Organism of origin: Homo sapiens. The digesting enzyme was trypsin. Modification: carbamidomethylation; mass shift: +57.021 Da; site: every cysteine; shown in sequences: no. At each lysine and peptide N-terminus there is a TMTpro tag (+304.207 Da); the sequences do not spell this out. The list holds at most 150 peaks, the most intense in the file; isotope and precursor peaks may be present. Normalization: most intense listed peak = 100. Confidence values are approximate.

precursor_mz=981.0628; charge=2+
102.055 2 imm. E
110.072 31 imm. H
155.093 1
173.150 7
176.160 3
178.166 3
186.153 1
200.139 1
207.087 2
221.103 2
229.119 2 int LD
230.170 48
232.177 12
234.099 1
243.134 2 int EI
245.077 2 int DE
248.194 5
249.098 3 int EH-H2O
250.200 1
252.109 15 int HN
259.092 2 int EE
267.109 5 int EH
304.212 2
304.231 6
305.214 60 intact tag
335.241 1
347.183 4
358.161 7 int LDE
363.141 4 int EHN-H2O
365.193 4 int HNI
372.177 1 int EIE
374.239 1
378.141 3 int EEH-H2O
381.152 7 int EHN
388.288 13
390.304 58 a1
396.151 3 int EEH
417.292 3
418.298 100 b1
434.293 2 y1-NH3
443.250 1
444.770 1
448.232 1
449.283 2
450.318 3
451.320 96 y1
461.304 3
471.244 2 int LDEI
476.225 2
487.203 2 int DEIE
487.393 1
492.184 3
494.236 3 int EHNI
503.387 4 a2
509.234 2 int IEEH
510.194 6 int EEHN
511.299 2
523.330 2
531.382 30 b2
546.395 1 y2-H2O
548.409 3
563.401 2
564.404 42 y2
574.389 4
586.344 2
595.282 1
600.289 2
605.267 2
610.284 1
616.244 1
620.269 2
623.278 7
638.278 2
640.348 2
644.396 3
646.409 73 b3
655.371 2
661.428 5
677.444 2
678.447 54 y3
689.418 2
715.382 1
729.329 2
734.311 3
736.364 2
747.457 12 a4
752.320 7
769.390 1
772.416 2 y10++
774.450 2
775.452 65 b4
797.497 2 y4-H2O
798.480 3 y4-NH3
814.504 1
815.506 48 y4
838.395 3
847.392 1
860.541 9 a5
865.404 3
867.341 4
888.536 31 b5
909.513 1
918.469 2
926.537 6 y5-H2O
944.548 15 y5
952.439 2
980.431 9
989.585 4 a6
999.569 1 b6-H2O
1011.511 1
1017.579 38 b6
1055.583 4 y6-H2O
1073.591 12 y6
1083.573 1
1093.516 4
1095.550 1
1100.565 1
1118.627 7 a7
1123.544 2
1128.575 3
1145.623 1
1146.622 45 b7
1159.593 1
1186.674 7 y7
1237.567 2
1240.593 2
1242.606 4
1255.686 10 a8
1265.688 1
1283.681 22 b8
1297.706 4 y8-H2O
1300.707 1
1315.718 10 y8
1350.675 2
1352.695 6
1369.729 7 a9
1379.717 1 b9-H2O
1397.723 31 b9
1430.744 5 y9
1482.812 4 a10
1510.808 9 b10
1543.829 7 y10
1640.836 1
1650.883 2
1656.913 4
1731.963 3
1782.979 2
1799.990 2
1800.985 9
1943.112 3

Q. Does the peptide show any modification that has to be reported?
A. Negative.

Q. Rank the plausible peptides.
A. ILDEIEEHNIK, probability 99%

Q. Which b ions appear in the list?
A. b1, b2, b3, b4, b5, b6, b7, b8, b9 and b10.